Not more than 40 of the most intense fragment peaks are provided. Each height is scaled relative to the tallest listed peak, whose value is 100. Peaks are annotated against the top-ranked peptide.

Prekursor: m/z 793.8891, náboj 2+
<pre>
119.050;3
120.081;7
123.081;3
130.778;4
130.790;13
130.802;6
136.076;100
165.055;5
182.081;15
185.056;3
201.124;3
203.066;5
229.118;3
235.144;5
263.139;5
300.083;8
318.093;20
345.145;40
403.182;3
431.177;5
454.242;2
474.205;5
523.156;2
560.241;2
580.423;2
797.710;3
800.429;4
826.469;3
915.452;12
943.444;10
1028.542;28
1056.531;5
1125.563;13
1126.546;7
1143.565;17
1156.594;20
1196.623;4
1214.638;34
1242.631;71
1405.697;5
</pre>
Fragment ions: 182.081: y1+ +Y, 345.145: y2+ +Y, 800.429: y6+, 915.452: y7+ +D, 1028.542: y8+ +L, 1156.594: y9+ +Q, 203.066: b2+ +DS, 318.093: b3+ +D, 431.177: b4+ +L, 943.444: b8+, 1056.531: b9+ +I, 1143.565: b10+ +S, 1242.631: b11+ +V, 1405.697: b12+ +Y, 185.056: b2-H2O+, 300.083: b3-H2O+, 1126.546: b10-NH3+, 403.182: a4+, 1214.638: a11+, 201.124: internal-IS, 229.118: internal-DL, 235.144: internal-VY-CO, 263.139: internal-VY, 136.076: imm(Y)
Candidate sequences:
1. DSDLQLDRISVYY (prob. 0.99)
Mods: none; Molecular formula: C70H107N17O25; Calculated mass: 1585.7624 Da; Mass error: +0.8 ppm; Explained intensity: 84%; Bonds covered: 11 of 12; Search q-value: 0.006; Protein's organism: Homo sapiens; Neutral mass: 1585.764 Da

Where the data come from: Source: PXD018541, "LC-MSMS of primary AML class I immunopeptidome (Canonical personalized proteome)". In terms of species, the sample is from Homo sapiens. Conditions of this sample: material: leukemic blasts; clinical group: acute myeloid leukemia; extract: MHC class I peptides. Prep note: protease digestion skipped. Instrument: Q Exactive HF.